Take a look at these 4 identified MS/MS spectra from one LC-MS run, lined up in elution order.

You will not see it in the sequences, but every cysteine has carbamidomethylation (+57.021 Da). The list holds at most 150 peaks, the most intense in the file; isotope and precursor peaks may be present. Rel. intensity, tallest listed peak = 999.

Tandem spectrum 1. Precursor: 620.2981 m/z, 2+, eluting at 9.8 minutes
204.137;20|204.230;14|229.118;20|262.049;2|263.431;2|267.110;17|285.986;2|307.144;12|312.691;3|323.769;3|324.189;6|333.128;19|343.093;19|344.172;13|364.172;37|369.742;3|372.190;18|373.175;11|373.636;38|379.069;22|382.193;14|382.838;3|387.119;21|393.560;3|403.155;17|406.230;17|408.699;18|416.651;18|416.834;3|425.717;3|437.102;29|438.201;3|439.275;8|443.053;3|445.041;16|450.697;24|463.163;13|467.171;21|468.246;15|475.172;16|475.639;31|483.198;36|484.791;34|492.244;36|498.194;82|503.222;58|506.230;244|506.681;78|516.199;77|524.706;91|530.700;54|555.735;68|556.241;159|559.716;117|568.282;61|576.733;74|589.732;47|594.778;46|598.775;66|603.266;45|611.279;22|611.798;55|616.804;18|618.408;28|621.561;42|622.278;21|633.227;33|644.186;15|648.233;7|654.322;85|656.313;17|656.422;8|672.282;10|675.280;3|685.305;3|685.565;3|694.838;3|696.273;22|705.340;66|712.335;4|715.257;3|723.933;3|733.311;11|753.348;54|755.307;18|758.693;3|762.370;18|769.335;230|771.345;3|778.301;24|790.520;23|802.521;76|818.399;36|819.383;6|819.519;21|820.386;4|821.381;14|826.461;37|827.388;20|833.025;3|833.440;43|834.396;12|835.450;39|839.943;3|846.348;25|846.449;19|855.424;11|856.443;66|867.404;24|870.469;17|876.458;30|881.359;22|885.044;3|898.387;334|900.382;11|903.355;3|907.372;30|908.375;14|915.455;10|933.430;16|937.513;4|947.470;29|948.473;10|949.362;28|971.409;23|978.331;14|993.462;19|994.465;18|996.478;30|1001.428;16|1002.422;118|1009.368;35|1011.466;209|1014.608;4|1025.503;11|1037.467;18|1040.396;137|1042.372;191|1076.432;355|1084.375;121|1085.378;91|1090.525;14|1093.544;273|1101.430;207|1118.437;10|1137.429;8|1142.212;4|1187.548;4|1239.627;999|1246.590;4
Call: EVLEDM[+15.9949]TTTGK
ID confidence: confident
Fragment assignments:
898.387: y8
506.230: y9(2+)
769.335: y7
1011.466: y9
654.322: y6
705.340: y7-64
947.470: y9-64
611.279: precursor-18(2+)
881.359: y8-17
204.137: y2
229.118: b2
993.462: y9-18
994.465: y9-18 isotope
406.230: y4
733.311: b6
948.473: y9-64 isotope
324.189: b3-18

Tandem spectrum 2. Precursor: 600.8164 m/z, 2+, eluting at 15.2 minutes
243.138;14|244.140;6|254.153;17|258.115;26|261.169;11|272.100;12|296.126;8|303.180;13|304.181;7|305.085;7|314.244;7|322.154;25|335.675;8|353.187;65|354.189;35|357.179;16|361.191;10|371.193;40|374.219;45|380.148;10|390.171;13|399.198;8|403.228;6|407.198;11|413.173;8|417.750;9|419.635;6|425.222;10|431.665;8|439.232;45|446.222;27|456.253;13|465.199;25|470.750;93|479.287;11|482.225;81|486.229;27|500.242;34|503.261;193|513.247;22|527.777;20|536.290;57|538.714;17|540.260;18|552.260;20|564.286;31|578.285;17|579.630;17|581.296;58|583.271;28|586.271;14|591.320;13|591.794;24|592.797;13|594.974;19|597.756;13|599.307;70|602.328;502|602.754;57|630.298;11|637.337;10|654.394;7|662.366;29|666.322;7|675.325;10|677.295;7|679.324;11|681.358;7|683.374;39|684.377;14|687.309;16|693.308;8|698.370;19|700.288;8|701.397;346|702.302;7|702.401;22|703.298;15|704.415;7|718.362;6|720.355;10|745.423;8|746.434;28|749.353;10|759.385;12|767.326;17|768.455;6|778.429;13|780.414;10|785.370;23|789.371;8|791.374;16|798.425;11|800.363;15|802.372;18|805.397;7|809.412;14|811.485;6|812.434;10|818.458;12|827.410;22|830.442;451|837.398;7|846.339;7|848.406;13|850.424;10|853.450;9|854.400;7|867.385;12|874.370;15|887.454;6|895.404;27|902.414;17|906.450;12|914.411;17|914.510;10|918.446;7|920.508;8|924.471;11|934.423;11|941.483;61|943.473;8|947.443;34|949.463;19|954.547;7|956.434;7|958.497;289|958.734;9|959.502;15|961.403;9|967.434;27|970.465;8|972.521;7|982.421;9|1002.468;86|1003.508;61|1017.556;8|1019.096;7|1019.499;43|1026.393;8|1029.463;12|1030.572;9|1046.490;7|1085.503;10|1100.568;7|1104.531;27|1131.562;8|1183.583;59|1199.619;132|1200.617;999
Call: ELQEVVEAQR
ID confidence: confident
Fragment assignments:
830.442: y7
701.397: y6
958.497: y8
503.261: y4
470.750: y8-18(2+)
482.225: b4-18
353.187: b3-18
941.483: y8-17
581.296: b5-18
536.290: y9(2+)
374.219: y3
371.193: b3
683.374: y6-18
354.189: b3-18 isotope
500.242: b4
486.229: y4-17
702.401: y6 isotope
827.410: b7
527.777: y9-17(2+)
698.370: b6
357.179: internal QEV
959.502: y8 isotope
243.138: b2
684.377: y6-18 isotope
809.412: b7-18
303.180: y2
812.434: y7-18
681.358: b6-17

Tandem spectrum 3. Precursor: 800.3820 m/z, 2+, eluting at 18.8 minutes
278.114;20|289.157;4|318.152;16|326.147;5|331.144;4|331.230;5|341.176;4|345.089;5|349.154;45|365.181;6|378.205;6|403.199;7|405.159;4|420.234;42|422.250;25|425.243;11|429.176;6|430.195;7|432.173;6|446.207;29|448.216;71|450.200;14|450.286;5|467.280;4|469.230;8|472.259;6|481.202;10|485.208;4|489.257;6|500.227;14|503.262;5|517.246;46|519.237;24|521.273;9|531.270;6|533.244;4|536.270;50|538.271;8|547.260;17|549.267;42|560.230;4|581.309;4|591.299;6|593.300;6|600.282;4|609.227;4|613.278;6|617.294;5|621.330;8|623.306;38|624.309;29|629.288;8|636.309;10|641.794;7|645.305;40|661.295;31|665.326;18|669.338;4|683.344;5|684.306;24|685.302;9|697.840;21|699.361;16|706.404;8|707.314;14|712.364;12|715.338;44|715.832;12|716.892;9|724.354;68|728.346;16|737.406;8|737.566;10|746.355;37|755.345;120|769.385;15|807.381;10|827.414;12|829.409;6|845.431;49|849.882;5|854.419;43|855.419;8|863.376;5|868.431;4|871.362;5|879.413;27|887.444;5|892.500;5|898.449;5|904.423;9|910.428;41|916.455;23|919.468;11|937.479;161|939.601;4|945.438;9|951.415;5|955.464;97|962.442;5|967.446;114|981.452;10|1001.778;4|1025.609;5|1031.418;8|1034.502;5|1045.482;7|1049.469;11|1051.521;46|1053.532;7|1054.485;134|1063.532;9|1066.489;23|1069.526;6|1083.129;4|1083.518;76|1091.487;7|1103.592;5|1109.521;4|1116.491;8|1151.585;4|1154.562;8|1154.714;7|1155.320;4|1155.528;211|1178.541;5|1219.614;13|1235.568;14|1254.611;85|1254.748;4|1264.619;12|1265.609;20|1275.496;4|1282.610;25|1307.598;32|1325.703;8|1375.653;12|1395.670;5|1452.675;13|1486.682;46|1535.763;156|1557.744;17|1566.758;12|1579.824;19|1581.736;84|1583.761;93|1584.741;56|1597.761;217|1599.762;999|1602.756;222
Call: LGM[+15.9949]QAQTVAM[+15.9949]DFQK
ID confidence: confident
Fragment assignments:
1599.762: precursor
755.345: y6
955.464: y8
1083.518: y9
845.431: b8
1486.682: y13
517.246: b5
715.338: y12(2+)
854.419: y7
645.305: b6
746.355: b7
1307.598: b12-18
446.207: b4
422.250: y3
1282.610: y11
684.306: y5
916.455: b9
1066.489: y9-17
1265.609: y11-17
318.152: b3
728.346: b7-18
500.227: b5-17
827.414: b8-18
1264.619: y11-18
1154.562: y10
855.419: y7 isotope
469.230: y8-18(2+)
1045.482: b10-18
429.176: b4-17
1178.541: b11
898.449: b9-18
581.309: b6-64

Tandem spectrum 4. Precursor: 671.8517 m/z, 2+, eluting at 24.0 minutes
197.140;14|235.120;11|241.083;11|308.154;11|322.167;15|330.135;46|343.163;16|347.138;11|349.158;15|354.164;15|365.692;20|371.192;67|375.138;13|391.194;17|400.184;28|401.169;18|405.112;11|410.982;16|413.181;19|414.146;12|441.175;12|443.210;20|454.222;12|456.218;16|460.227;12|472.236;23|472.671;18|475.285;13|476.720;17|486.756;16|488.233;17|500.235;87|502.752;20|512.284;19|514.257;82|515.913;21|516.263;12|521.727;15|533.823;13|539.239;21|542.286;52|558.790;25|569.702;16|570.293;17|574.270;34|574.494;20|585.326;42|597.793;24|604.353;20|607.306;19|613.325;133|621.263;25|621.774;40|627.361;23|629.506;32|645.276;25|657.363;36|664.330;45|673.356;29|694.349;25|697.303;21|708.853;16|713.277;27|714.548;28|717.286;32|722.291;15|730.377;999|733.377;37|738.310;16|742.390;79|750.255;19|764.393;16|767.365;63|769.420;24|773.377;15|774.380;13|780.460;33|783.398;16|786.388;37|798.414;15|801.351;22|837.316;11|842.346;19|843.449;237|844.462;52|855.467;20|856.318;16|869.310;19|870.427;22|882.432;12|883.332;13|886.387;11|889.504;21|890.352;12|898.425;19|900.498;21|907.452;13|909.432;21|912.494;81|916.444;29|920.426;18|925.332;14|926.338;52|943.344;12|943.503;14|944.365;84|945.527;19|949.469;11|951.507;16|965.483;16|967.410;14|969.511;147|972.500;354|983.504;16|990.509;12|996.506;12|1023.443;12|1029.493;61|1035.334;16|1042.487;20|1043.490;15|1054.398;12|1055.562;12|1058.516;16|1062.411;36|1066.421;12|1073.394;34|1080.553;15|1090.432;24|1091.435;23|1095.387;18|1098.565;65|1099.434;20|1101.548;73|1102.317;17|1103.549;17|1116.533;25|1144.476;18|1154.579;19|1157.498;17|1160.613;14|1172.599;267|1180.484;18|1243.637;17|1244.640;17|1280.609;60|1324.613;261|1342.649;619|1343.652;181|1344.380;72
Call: VAAEELPELSER
ID confidence: confident
Fragment assignments:
730.377: y6
972.500: y8
1172.599: y10
843.449: y7
613.325: b6
500.235: b5
1101.548: y9
371.192: b4
585.326: a6
365.692: y6(2+)
1154.579: y10-18
401.169: internal AAEE
1243.637: y11
1244.640: y11 isotope
391.194: y3
486.756: y8(2+)

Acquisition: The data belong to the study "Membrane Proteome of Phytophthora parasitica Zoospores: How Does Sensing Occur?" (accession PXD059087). The sample is from Phytophthora nicotianae. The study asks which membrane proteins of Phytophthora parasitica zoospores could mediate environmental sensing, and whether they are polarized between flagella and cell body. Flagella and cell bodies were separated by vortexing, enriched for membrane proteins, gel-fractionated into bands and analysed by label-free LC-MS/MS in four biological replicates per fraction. Recorded for this sample: material: zoospore flagella membrane fraction; time: zoospore stage; medium: V8 liquid medium, then 2% water agar for 7 days, zoospores released in water; extract: membrane-enriched (Mem-PER), SDS-PAGE gel band in-gel tryptic digest. Protein digestion was performed with trypsin. Data were collected on timsTOF Pro.